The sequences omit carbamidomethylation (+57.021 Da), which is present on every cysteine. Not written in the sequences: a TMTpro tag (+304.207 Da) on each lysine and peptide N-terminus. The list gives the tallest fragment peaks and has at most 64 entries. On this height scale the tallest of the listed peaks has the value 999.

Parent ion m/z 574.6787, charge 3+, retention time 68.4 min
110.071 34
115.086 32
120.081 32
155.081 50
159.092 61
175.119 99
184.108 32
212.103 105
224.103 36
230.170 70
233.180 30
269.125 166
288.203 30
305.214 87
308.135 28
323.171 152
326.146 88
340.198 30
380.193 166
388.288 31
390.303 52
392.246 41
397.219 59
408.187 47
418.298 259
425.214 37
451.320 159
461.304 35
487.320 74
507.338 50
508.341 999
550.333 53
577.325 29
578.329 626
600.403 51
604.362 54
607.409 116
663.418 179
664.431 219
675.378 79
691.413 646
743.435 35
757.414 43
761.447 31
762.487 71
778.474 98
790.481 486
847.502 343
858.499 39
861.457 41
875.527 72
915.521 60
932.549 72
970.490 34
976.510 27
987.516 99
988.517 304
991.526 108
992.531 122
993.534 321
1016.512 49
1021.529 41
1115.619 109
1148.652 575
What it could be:
* ICIVGPNGVGK (confidence 0.99)
Mods: only the fixed ones
Theoretical neutral mass: 1721.0155 Da
Error: -0.7 ppm
Intensity explained: 63%
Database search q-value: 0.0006
Precursor neutral mass: 1721.014 Da
Order not shown by the fragments: none
Fragment annotation:
110.071 34 ?
115.086 32 ?
120.081 32 ?
155.081 50 internal-GP
159.092 61 ?
175.119 99 ?
184.108 32 internal-PN-CO
212.103 105 internal-PN
224.103 36 ?
230.170 70 ?
233.180 30 ?
269.125 166 internal-GPN
288.203 30 ?
305.214 87 intact tag
308.135 28 ?
323.171 152 ?
326.146 88 internal-GPNG
340.198 30 ?
380.193 166 ?
388.288 31 ?
390.303 52 a1
392.246 41 ?
397.219 59 ?
408.187 47 ?
418.298 259 b1
425.214 37 internal-PNGVG
451.320 159 y1
461.304 35 ?
487.320 74 ?
507.338 50 ?
508.341 999 y2
550.333 53 a2
577.325 29 ?
578.329 626 b2
600.403 51 ?
604.362 54 ?
607.409 116 y3
663.418 179 a3
664.431 219 y4
675.378 79 ?
691.413 646 b3
743.435 35 ?
757.414 43 ?
761.447 31 y5-NH3
762.487 71 a4
778.474 98 y5
790.481 486 b4
847.502 343 b5
858.499 39 y6-NH3
861.457 41 ?
875.527 72 y6
915.521 60 y7-NH3
932.549 72 y7
970.490 34 ?
976.510 27 ?
987.516 99 ?
988.517 304 ?
991.526 108 ?
992.531 122 ?
993.534 321 ?
1016.512 49 ?
1021.529 41 ?
1115.619 109 b8
1148.652 575 ?

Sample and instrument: The sample is from Rattus norvegicus. Recorded for this sample: material: hippocampus; time: young adult (8 weeks old at start); tmt mix: ethanol gavage and water gavage rats; fraction: 18. Proteolysis: trypsin. Run on Q Exactive HF.